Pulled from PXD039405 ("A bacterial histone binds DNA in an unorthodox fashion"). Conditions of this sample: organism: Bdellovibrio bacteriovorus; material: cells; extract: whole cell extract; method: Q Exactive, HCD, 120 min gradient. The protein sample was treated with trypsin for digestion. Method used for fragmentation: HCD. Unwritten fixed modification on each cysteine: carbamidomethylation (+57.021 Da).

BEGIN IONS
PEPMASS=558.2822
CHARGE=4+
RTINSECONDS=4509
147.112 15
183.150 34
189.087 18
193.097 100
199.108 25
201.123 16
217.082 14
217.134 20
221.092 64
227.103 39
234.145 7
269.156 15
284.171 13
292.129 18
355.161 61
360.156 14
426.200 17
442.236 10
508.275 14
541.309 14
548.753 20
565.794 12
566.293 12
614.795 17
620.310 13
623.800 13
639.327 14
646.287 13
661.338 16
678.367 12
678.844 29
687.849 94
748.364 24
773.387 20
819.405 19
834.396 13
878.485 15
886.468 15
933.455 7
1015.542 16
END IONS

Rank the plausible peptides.
GYAPEQPIPFDHSLHVGTHK, very strong

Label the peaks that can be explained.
[(147.112, "y1"), (193.097, "a2"), (199.108, "int(PE-CO)"), (201.123, "int(SL)"), (221.092, "b2"), (227.103, "int(PE)"), (284.171, "y2"), (292.129, "b3"), (355.161, "int(PEQ)"), (360.156, "int(PFD)"), (426.200, "int(APEQ)"), (442.236, "y4"), (508.275, "y9²⁺"), (541.309, "y5"), (565.794, "y10²⁺"), (566.293, "y10²⁺ 13C"), (639.327, "y11²⁺"), (646.287, "b6"), (661.338, "y6-NH3"), (678.367, "y6"), (678.844, "y12-H2O²⁺"), (687.849, "y12²⁺"), (878.485, "y8"), (1015.542, "y9")]

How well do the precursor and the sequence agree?
Error in ppm: +1.3 (calculated m/z 558.2815).

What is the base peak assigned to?
Ion a2 is the peak at m/z 193.097: the first 2 residues (GY), charge 1+, minus CO.

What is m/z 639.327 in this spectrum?
Ion: y11²⁺. m/z: 639.327. Corresponds to the last 11 residues (FDHSLHVGTHK), charge 2+.